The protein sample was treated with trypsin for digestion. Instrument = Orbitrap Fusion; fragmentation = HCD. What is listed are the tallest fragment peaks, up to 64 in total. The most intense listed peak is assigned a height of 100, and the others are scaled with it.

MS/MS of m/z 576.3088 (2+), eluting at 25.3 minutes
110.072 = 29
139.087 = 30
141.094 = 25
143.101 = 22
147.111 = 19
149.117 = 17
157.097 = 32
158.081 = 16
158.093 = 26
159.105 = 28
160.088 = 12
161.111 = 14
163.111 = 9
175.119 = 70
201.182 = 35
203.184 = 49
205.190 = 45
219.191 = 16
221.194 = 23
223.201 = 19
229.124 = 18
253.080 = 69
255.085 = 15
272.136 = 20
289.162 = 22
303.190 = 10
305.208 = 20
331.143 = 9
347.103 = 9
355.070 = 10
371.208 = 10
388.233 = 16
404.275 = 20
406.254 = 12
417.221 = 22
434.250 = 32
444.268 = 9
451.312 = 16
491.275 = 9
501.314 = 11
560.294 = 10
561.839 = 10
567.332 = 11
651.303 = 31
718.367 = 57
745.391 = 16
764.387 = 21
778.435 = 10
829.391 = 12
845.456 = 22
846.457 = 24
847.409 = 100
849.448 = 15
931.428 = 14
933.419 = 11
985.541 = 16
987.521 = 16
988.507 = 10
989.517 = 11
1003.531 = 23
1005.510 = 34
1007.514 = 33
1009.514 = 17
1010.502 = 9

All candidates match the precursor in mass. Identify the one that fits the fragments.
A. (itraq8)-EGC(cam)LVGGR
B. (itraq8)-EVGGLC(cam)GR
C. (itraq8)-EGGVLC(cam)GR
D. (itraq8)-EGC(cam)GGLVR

Which one? A, (itraq8)-EGC(cam)LVGGR.

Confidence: 99%
Annotation:
175.119: y1
289.162: y3
388.233: y4
501.314: y5
718.367: y7
434.250: b1
491.275: b2
651.303: b3
764.387: b4
158.093: y1-NH3
272.136: y3-NH3
371.208: y4-NH3
845.456: b5-H2O
406.254: a1
331.143: internal GC(cam)L